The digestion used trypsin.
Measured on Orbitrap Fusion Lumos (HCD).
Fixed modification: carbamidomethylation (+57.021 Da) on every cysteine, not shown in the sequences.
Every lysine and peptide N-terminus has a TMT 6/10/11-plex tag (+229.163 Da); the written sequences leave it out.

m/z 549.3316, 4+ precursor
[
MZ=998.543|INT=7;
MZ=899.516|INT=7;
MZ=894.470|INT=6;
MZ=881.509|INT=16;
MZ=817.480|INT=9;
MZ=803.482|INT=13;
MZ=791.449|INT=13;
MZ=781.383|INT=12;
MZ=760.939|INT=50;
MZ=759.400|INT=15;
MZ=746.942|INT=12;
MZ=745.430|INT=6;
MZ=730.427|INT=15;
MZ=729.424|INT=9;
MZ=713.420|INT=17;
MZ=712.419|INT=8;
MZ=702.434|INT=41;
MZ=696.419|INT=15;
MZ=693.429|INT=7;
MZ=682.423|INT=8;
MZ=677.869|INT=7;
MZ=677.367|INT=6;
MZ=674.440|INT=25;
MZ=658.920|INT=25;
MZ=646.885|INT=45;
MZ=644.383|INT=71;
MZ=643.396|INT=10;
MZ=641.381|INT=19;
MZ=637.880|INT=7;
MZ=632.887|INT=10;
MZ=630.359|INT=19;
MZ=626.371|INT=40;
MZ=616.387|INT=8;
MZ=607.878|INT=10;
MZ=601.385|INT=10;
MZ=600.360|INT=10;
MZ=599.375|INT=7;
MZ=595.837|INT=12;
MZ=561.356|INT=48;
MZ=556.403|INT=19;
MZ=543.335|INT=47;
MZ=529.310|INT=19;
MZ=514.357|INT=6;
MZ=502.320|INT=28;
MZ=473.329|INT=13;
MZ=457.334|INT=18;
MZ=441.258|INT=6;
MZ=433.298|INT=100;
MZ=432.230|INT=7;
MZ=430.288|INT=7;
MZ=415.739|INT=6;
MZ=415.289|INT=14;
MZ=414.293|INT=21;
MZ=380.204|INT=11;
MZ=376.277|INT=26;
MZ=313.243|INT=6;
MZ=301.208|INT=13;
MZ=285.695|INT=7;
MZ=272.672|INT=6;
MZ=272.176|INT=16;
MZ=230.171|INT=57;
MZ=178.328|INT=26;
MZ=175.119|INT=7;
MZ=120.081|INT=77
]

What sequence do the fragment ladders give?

The precursor appears at m/z 549.3316 with charge 4+; its neutral mass is 2193.297 Da.

The y ladder begins at 19.018 (water plus a proton) and is read from the C-terminus:
y1 376.277: +357.259 = K(+229.16)
y2 433.298: +57.021 = G
y3 561.356: +128.058 = Q
y4 674.440: +113.084 = L/I
y5 803.482: +129.042 = E
What remains between the final y ion and the whole peptide (MH+)? 1390.82 = an unread stretch

Take a proton (1.007) as the start and read the b series from the N-terminus:
b1 301.208: +300.201 = A with the terminal +229.16
b2 414.293: +113.085 = L/I
b3 543.335: +129.042 = E
b4 644.383: +101.048 = T
b5 791.449: +147.066 = F

Across the two ladders, b 791.449 to the complement of y 803.482: 600.38 = an unread stretch

Combined: ALETF{600.38}ELQGK. These steps give only the mass of each gap. Leu and Ile weigh the same, so both are written L.

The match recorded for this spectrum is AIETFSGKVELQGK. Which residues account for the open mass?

600.38 Da is SGK[TMT6plex]V, whose residues add up to 600.380.
Its calculated mass is 2193.298 Da, and the precursor gives 2193.297.

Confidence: very high, 99%
Identified fragments:
376.277	y1
433.298	y2
561.356	y3
674.440	y4
803.482	y5
658.920	y8++
702.434	y9++
301.208	b1
414.293	b2
543.335	b3
644.383	b4
791.449	b5
646.885	b8++
696.419	b9++
760.939	b10++
817.480	b11++
881.509	b12++
415.289	y2-H2O
272.672	y3-NH3++
693.429	y9-H2O++
626.371	b4-H2O
637.880	b8-H2O++
616.387	a4
457.334	KV internal
502.320	SGK internal
514.357	GKV internal
601.385	SGKV internal
643.396	GKVE internal
120.081	F immonium
230.171	cleaved tag